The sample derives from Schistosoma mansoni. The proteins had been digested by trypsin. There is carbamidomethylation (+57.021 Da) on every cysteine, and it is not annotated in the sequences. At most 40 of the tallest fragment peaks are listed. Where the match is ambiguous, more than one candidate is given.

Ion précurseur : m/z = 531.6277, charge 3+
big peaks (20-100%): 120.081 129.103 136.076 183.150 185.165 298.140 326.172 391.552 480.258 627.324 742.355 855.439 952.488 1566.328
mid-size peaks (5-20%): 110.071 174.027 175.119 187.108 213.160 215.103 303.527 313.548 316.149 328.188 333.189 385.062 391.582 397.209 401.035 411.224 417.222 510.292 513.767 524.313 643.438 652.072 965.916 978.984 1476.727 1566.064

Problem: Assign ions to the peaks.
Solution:
* 175.119 = y1
* 333.189 = y3
* 480.258 = y4
* 627.324 = y5
* 742.355 = y6
* 855.439 = y7
* 952.488 = y8
* 213.160 = b2
* 328.188 = b3
* 510.292 = b5-H2O
* 185.165 = a2
* 187.108 = int VD-CO
* 215.103 = int VD
* 298.140 = int DVT-H2O
* 316.149 = int DVT
* 326.172 = int PLD
* 120.081 = imm(F)

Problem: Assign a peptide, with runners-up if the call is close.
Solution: IVDVTIPLDFFTGR (0.99)